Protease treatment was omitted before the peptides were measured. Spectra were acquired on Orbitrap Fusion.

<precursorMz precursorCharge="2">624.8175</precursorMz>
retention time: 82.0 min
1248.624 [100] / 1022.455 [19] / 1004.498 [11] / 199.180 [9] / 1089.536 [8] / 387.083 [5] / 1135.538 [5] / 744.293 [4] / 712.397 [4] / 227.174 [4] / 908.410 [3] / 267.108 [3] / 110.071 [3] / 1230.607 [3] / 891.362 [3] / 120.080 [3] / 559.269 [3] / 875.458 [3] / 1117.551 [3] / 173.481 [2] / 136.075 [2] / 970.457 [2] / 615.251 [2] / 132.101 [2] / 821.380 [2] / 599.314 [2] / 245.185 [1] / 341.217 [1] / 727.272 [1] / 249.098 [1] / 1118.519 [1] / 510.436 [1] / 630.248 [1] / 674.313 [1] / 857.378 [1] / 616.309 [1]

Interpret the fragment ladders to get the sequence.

Since the precursor at m/z 624.8175 has charge 2+, its neutral mass is 1247.620 Da.

The y series is read from the C-terminus and starts from water plus a proton (19.018):
y1 132.101: +113.083 = L/I
y? 674.313: +542.212 = residues left unassigned
y? 821.380: +147.067 = F
y? 908.410: +87.030 = S
y? 1022.455: +114.045 = N
y? 1135.538: +113.083 = L/I
Whole peptide (MH+) minus the last y ion: 113.09 = L/I

Start at 1.007 (a proton) and follow the b series from the N-terminus:
b2 227.174: +226.167 = maybe L/I + L/I
b3 341.217: +114.043 = N
b? 970.457: +629.240 = residues left unassigned
Between the last b ion and the whole peptide (MH+ - H2O): 260.16 = possibly F + L/I (order not shown)

The complement of y 674.313 lies 395.13 from b 970.457: residues left unassigned
The complement of y 132.101 lies 147.08 from b 970.457: F

From these steps alone: LLNSF(395.13 Da)FL. Mass does not tell L from I, so L stands for either.

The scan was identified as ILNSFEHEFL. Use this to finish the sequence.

The gap of 395.13 is EHE, calculated 395.144.
Total: 1247.619 Da calculated, 1247.620 Da from the precursor.

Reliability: 99%
Matched peaks: H immonium (110.071), F immonium (120.080), y1 (132.101), a2 (199.180), b2 (227.174), b3 (341.217), b9++ (559.269), y5 (674.313), y6 (821.380), y7 (908.410), b8 (970.457), y8 (1022.455), y9-NH3 (1118.519), y9 (1135.538), precursor (1248.624)
Likely co-fragmented peptide: KQQDVIYELI (2+), giving y2 (245.185), b5 (599.314), b6 (712.397), b7 (875.458), b8 (1004.498)